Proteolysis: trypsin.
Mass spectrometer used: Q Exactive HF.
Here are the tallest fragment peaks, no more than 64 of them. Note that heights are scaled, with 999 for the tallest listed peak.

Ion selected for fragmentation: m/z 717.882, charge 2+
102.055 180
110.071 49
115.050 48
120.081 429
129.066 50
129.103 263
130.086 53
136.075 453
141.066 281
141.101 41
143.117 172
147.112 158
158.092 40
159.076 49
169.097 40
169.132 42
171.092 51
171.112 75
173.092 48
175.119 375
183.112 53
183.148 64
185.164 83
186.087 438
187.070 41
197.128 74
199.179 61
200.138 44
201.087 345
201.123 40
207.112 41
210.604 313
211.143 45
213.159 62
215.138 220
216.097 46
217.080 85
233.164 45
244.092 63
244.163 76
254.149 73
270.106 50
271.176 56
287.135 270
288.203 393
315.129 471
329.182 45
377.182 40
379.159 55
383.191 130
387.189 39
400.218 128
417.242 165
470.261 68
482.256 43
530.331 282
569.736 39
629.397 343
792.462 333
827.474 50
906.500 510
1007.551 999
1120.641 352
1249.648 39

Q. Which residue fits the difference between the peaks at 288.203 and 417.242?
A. The peaks are 129.039 apart, matching glutamate (E) with residue mass 129.043.

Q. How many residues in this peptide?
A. Length: 13 residues.

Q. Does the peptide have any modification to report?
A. No, nothing to report.

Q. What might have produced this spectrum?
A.
1. GGAEITNYVIELR	99%

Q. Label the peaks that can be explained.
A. 1007.551 -> y8, 906.500 -> y7, 315.129 -> b4, 136.075 -> imm(Y), 186.087 -> b3, 288.203 -> y2, 175.119 -> y1, 1120.641 -> y9, 201.087 -> internal-AE, 629.397 -> y5, 792.462 -> y6, 530.331 -> y4, 287.135 -> a4, 215.138 -> internal-IT, 102.055 -> imm(E), 417.242 -> y3, 400.218 -> y3-NH3, 185.164 -> internal-VI-CO, 197.128 -> internal-IT-H2O, 213.159 -> internal-VI, 271.176 -> y2-NH3, 379.159 -> internal-TNY, 129.066 -> internal-GA, 173.092 -> internal-AE-CO, 115.050 -> b2, 216.097 -> internal-TN, 329.182 -> internal-ITN, 377.182 -> internal-NYV, 158.092 -> a3

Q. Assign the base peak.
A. m/z 1007.551, ion y8, the last 8 residues (TNYVIELR), charge 1+.

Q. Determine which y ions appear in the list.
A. y1, y2, y3, y4, y5, y6, y7, y8 and y9.

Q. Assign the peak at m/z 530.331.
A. m/z 530.331 is identified as y4, representing the last 4 residues (IELR), charge 1+.